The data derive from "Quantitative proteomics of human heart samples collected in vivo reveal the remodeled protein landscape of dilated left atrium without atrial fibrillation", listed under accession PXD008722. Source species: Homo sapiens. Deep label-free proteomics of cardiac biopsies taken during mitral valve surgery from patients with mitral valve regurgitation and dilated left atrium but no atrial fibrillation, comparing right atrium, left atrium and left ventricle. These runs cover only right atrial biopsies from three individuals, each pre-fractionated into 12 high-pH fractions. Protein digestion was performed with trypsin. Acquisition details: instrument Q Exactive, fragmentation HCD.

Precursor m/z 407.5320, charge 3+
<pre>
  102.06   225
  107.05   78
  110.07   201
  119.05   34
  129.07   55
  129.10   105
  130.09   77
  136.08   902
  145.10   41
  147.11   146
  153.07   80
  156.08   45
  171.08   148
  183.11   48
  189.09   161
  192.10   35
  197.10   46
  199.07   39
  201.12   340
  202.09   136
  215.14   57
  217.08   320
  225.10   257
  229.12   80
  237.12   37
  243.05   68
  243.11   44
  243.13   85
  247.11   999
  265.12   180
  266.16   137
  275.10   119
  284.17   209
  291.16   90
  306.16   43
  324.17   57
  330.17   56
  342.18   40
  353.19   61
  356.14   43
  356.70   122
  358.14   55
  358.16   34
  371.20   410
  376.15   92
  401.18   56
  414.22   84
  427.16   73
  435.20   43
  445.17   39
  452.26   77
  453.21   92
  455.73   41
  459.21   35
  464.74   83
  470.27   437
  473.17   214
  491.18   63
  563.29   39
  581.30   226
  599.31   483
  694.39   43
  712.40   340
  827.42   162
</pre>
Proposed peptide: EYTDLEVSHK (high)
Molecular formula: C53H81N13O20 | Cleavages seen: 8 of 9 | Protein match: Reticulon-4 (RTN4, Q9NQC3) | Position in protein: 888-897 | Protein's organism: Homo sapiens | Measured neutral mass: 1219.574 Da | Order not fixed by the main ion series: E1-Y2
Fragment assignments:
- 136.08: imm(Y)
- 599.31: y5
- 470.27: y4
- 371.20: y3
- 201.12: internal-DL-CO
- 712.40: y6
- 217.08: internal-TD
- 225.10: internal-SH
- 581.30: y5-H2O
- 102.06: a1
- 284.17: y2
- 110.07: imm(H)
- 265.12: a2
- 827.42: y7
- 189.09: internal-TD-CO
- 147.11: y1
- 266.16: y2-H2O
- 356.70: y6^2
- 275.10: b2-H2O
- 129.10: y1-H2O
- 376.15: b3-H2O
- 453.21: internal-EVSH
- 291.16: y5-H2O^2
- 243.13: internal-LE
- 414.22: y7^2
- 464.74: y8^2
- 229.12: internal-DL
- 452.26: y4-H2O
- 130.09: y1-NH3
- 491.18: b4-H2O
- 353.19: y3-H2O
- 215.14: internal-LE-CO
- 324.17: internal-VSH
- 330.17: internal-TDL
- 197.10: internal-SH-CO
- 694.39: y6-H2O
- 306.16: internal-VSH-H2O
- 455.73: y8-H2O^2
- 199.07: internal-TD-H2O
- 459.21: internal-TDLE
- 358.16: internal-DLE